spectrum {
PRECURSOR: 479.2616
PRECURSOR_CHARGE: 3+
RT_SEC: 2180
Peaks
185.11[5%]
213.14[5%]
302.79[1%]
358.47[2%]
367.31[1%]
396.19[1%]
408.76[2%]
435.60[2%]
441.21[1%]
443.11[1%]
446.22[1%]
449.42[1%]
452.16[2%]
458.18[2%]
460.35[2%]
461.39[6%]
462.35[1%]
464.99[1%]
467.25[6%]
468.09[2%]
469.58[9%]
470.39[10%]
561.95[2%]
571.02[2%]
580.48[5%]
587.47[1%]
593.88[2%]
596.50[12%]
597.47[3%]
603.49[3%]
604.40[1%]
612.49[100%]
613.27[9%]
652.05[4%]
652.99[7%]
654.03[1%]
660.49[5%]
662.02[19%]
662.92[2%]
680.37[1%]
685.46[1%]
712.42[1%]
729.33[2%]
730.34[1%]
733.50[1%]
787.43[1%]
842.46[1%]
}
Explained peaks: 612.49 y10++; 662.02 y11++; 652.99 y11-H2O++; 461.39 b4; 213.14 b2; 185.11 a2; 603.49 y10-H2O++; 561.95 y9++; 460.35 b8++; 462.35 b4 isotope
Hits: {"IVTM(ox)IEESEKLK": "99%"}
Mods: oxidation on M4; Formula: C62H110N14O22S; Precursor error: -0.7 ppm; Bonds covered: 5 of 11; Protein's organism: Clostridioides difficile; Precursor neutral mass: 1434.763 Da; Residues the ladder does not order: I5-S8, E9-K12

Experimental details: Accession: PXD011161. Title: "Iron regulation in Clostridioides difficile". The sample under study is from Clostridioides difficile 050-P50-2011. Experimental condition: material: cells (cytoplasmic proteome); genotype: wild type; treatment: low iron; dose: 0.2 µM iron; time: exponential growth phase; medium: Clostridium difficile minimal medium (CDMM). Proteolysis was carried out with trypsin. The instrument in this experiment was LTQ Orbitrap Elite; ions were fragmented by CID. MS2 resolution: low (0.5 m/z tolerance).